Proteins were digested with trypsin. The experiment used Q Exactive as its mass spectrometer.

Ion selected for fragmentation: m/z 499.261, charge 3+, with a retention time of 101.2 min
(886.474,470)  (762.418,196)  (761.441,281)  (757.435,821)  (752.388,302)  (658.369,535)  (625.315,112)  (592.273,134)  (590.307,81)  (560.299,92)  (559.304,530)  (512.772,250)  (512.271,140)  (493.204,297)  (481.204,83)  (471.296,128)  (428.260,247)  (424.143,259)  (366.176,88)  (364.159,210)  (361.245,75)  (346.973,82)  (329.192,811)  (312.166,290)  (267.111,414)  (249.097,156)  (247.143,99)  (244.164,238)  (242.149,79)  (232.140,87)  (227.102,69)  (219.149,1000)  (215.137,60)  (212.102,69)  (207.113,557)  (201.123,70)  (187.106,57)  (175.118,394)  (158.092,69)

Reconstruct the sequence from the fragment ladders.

The neutral mass of the precursor (m/z 499.261, 3+) is 1494.761 Da.

Stepping through the y ions from the C-terminus, beginning from water plus a proton (19.018):
y1 175.118: +156.100 = R
y2 232.140: +57.022 = G
y3 329.192: +97.052 = P
y4 428.260: +99.068 = V
y5 559.304: +131.044 = M
y6 658.369: +99.065 = V
y7 757.435: +99.066 = V
y8 886.474: +129.039 = E
Spacing between the final y ion and MH+: 609.29 = a stretch of undetermined residues

Reading, N- to C-terminus: {609.29}EVVMVPGR (unresolved stretches are given as masses).

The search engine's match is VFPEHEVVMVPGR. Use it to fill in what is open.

VFPEH weighs 609.291, for the gap of 609.29.
Whole peptide: calculated 1494.765 Da, measured 1494.761.

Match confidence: secure, 99%
Assigned peaks:
* 219.15 = a2
* 757.44 = y7
* 329.19 = y3
* 658.37 = y6
* 559.30 = y5
* 886.47 = y8
* 175.12 = y1
* 493.20 = int PEHE
* 312.17 = y3-NH3
* 428.26 = y4
* 364.16 = int PEH
* 512.27 = y9 2+
* 592.27 = int PEHEV
* 625.32 = y11 2+
* 247.14 = b2
* 366.18 = int HEV
* 232.14 = y2
* 227.10 = int PE
* 158.09 = y1-NH3